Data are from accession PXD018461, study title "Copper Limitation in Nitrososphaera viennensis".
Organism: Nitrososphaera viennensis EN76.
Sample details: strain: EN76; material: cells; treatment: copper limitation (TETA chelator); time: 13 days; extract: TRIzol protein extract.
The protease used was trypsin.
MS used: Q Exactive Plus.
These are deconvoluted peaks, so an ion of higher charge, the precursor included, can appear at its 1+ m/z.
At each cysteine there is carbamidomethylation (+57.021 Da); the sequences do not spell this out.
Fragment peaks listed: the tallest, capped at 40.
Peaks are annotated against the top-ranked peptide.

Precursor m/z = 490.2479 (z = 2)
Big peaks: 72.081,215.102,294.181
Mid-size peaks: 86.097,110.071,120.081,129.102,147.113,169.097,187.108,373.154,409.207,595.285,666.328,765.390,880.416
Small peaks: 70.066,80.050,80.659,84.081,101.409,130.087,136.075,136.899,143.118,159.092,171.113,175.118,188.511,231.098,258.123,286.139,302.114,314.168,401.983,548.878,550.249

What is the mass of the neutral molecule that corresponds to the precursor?
Taking the proton mass 1.00728 off the m/z and then multiplying by 2 gives 978.481 Da.

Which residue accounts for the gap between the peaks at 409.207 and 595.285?
Difference 186.078, in line with tryptophan (W) (residue mass 186.079).

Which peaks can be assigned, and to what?
y(1) +K = 147.113, y(2) +F = 294.181, y(3) +D = 409.207, y(4) +W = 595.285, y(5) +A = 666.328, y(6) +V = 765.390, y(7) +D = 880.416, b(2) +VD = 215.102, b(3) +V = 314.168, y(1)-H2O = 129.102, y(1)-NH3 = 130.087, a(2) = 187.108, int. VA-CO = 143.118, int. VA = 171.113, int. AW = 258.123, int. DVA = 286.139, int. WD = 302.114, imm. V = 72.081, imm. K-NH3 = 84.081, imm. F = 120.081, imm. W = 159.092

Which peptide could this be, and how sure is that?
VDVAWDFK [confident]

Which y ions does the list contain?
y1, y2, y3, y4, y5, y6 and y7.